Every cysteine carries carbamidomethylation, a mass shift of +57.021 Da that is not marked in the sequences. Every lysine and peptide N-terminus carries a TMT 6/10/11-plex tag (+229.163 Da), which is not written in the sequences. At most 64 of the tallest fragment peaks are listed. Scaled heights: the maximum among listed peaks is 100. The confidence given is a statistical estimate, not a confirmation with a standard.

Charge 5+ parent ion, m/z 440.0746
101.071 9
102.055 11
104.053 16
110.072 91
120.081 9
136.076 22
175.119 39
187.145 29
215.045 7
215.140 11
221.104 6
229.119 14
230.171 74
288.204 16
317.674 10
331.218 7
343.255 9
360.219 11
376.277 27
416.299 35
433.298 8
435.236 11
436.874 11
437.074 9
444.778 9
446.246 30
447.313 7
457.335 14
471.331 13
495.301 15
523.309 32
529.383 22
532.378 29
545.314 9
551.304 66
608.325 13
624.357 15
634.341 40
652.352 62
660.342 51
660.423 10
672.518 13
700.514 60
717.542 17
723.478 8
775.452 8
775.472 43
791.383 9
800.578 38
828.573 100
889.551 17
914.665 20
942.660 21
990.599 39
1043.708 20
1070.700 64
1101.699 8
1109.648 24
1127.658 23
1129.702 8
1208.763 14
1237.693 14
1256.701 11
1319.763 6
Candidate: LKQIEHTLNEKR
Confidence: 0.99
Alternatives: none in contention
PTMs: only the fixed ones
Molecular formula: C89[13C]12H173N24[15N]3O26
Precursor error: +0.3 ppm
Share of listed intensity explained: 42%
Precursor neutral mass: 2195.337 Da
Stretches of unproven order: N9-E10
Labelled peaks:
| m/z | ion |
|---|---|
| 101.071 | imm Q |
| 102.055 | imm E |
| 110.072 | imm H |
| 175.119 | y1 |
| 230.171 | whole tag |
| 343.255 | b1 |
| 444.778 | y5^2+ |
| 471.331 | b4^2+ |
| 495.301 | y6^2+ |
| 532.378 | y2 |
| 672.518 | a2 |
| 700.514 | b2 |
| 775.472 | y4 |
| 800.578 | a3 |
| 828.573 | b3 |
| 1070.700 | b5 |
| 1237.693 | y8-H2O |

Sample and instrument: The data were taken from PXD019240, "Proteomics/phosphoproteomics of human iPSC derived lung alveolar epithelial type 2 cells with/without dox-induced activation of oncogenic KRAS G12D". The sample derives from Homo sapiens. Peptides were generated by digestion with trypsin. Acquisition instrument: Q Exactive HF-X. The peak lists were processed by MaxQuant, which moves fragments of known charge to their 1+ m/z.